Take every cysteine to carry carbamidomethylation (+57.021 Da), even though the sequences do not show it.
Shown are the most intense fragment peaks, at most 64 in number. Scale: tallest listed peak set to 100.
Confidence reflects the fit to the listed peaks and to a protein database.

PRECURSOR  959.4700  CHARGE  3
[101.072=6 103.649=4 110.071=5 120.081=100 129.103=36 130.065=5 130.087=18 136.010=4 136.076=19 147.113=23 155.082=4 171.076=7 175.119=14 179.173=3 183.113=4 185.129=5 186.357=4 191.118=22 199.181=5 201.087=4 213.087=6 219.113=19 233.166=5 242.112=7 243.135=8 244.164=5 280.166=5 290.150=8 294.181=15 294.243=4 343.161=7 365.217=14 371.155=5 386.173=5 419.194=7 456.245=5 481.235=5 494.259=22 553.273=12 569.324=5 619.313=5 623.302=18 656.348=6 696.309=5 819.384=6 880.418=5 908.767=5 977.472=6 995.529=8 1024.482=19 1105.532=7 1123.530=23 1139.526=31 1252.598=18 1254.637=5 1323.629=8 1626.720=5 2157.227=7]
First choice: AFAEKNN[Deamidated]LSFIETSALDSTNVEEAFK (tentative, 50%); or AFAEKN[Deamidated]NLSFIETSALDSTNVEEAFK (tentative, 45%)
The doubt is over which residue is modified.
Observed mass: 2875.388 Da
Matched peaks under the best match: 147.113: y1; 294.181: y2; 365.217: y3; 183.113: y3^2; 494.259: y4; 623.302: y5; 1024.482: y9; 1139.526: y10; 1252.598: y11; 1323.629: y12; 219.113: b2; 290.150: b3; 419.194: b4; 1123.530: b10; 129.103: y1-H2O; 130.087: y1-NH3; 819.384: y7-NH3; 1105.532: b10-H2O; 553.273: b10-H2O^2; 191.118: a2; 185.129: internal AL; 201.087: internal AE; 243.135: internal IE; 343.161: internal NN[Deamidated]L; 120.081: immonium F

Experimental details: Source species: Homo sapiens. The enzyme used for digestion was trypsin. Peptides were fragmented with HCD.